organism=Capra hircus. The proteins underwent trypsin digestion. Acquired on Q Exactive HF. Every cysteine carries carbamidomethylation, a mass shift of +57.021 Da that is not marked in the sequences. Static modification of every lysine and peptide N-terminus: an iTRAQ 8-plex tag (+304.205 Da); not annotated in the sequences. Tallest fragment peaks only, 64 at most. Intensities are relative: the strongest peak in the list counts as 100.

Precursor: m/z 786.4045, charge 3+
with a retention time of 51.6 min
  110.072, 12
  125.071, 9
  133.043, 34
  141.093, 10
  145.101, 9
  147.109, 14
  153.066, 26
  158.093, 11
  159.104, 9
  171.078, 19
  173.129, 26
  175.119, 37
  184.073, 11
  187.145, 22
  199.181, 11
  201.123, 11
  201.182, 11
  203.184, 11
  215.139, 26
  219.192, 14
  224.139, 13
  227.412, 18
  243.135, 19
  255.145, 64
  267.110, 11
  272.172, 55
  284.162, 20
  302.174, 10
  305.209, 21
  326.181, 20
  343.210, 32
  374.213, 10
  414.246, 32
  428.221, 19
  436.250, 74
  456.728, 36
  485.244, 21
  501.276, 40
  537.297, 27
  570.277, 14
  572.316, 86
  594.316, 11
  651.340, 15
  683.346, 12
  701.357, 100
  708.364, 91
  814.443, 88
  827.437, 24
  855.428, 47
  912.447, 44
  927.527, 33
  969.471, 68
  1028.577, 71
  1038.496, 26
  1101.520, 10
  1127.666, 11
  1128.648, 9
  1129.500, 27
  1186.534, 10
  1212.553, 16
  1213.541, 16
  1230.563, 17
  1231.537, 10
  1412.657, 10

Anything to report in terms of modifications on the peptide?
No, nothing to report.

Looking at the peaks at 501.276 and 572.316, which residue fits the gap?
The match is alanine (A): gap 71.040, residue mass 71.037.

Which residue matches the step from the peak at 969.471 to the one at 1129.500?
Observed difference: 160.029. Matching residue: cysteine (C) with carbamidomethylation. Residue mass: 160.031.

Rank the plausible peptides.
MTGGGFGGCTVTLLEASAAPR 0.90

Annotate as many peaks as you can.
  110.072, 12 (?)
  125.071, 9 (?)
  133.043, 34 (imm C(cam))
  141.093, 10 (?)
  145.101, 9 (?)
  147.109, 14 (?)
  153.066, 26 (?)
  158.093, 11 (y1-17)
  159.104, 9 (?)
  171.078, 19 (?)
  173.129, 26 (int. TV-28)
  175.119, 37 (y1)
  184.073, 11 (?)
  187.145, 22 (int. TL-28)
  199.181, 11 (?)
  201.123, 11 (int. TV)
  201.182, 11 (?)
  203.184, 11 (?)
  215.139, 26 (int. TL)
  219.192, 14 (?)
  224.139, 13 (?)
  227.412, 18 (?)
  243.135, 19 (int. LE)
  255.145, 64 (y2-17)
  267.110, 11 (?)
  272.172, 55 (y2)
  284.162, 20 (?)
  302.174, 10 (?)
  305.209, 21 (?)
  326.181, 20 (y3-17)
  343.210, 32 (y3)
  374.213, 10 (?)
  414.246, 32 (y4)
  428.221, 19 (?)
  436.250, 74 (b1)
  456.728, 36 (?)
  485.244, 21 (?)
  501.276, 40 (y5)
  537.297, 27 (b2)
  570.277, 14 (?)
  572.316, 86 (y6)
  594.316, 11 (b3)
  651.340, 15 (b4)
  683.346, 12 (y7-18)
  701.357, 100 (y7)
  708.364, 91 (b5)
  814.443, 88 (y8)
  827.437, 24 (a6)
  855.428, 47 (b6)
  912.447, 44 (b7)
  927.527, 33 (y9)
  969.471, 68 (b8)
  1028.577, 71 (y10)
  1038.496, 26 (?)
  1101.520, 10 (?)
  1127.666, 11 (?)
  1128.648, 9 (?)
  1129.500, 27 (b9)
  1186.534, 10 (?)
  1212.553, 16 (b10-18)
  1213.541, 16 (?)
  1230.563, 17 (b10)
  1231.537, 10 (?)
  1412.657, 10 (b12-18)